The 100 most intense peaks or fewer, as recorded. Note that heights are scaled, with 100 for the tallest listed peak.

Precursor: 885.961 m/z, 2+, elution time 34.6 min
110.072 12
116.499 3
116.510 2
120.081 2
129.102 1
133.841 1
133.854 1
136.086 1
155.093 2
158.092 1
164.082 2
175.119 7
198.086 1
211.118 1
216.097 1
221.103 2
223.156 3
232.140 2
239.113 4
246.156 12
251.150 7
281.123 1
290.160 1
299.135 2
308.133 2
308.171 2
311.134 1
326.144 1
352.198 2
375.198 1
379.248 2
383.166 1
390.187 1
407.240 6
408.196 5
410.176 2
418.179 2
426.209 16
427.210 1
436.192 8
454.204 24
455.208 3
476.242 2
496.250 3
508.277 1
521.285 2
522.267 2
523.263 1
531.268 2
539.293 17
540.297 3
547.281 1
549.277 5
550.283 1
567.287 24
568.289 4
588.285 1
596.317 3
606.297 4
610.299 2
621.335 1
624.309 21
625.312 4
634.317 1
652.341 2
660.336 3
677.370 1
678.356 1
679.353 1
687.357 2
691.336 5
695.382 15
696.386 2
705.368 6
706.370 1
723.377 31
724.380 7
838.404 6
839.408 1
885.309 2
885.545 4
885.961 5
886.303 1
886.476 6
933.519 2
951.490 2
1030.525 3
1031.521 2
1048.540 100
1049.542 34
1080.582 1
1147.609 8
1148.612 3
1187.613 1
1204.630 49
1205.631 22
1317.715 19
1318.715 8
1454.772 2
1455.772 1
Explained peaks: y10 1048.540 | y12 1204.630 | y10 13C 1049.542 | b8 723.377 | b6 567.287 | b5 454.204 | y12 13C 1205.631 | b7 624.309 | y13 1317.715 | a6 539.293 | a5 426.209 | a8 695.382 | immonium H 110.072 | y2 246.156 | b5-H2O 436.192 | y13 13C 1318.715 | y11 1147.609 | int. HL 251.150 | b8 13C 724.380 | y1 175.119 | b8-H2O 705.368 | y8 838.404 | int. HLGV 407.240 | p++ 885.961 | y7 691.336 | b6-H2O 549.277 | b7 13C 625.312 | b7-H2O 606.297 | b6 13C 568.289 | int. TH 239.113 | a7 596.317 | y11 13C 1148.612 | y10-H2O 1030.525 | int. HL-CO 223.156 | b5 13C 455.208 | a6 13C 540.297 | y10-H2O 13C 1031.521 | a8 13C 696.386 | y14 1454.772 | int. TH-H2O 221.103 | int. THL 352.198 | int. STH-H2O 308.133 | y9 951.490 | b4-H2O 299.135 | b10 933.519 | int. HLG 308.171 | y4 476.242 | immonium F 120.081 | a5 13C 427.210 | b8-H2O 13C 706.370 | y6 634.317 | y8 13C 839.408 | b11 1080.582 | y12-NH3 1187.613 | y5 547.281 | b6-H2O 13C 550.283 | int. STH 326.144 | y14 13C 1455.772 | b3-H2O 198.086 | y3 375.198 | b3 216.097 | int. GSTH 383.166 | int. TH-CO 211.118 | y1-NH3 158.092
Assignment: AGSTHLGVPIFGSATEAR, 99%
Modifications: none; Formula: C77H123N23O25; Calculated mass: 1769.9060 Da; Backbone bonds with an ion: 15 of 17; From protein: CoA-binding domain-containing protein (PCOR1329_LOCUS10561, A0ABN9QFB8); Position in protein: 66-83; Residues the ladder does not order: A1-S3

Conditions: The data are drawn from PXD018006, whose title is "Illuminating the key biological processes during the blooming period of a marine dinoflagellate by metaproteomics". The sample comes from Prorocentrum donghaiense. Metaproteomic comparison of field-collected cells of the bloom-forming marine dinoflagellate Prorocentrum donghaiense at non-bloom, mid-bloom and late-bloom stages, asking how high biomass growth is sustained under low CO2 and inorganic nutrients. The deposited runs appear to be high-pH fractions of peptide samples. The sample: material: cells (field phytoplankton); setting: coastal sea, dinoflagellate bloom area; extract: tryptic peptides, high-pH reversed-phase fraction. Enzyme: trypsin. Fragment spectra were generated by HCD and measured on Q Exactive HF.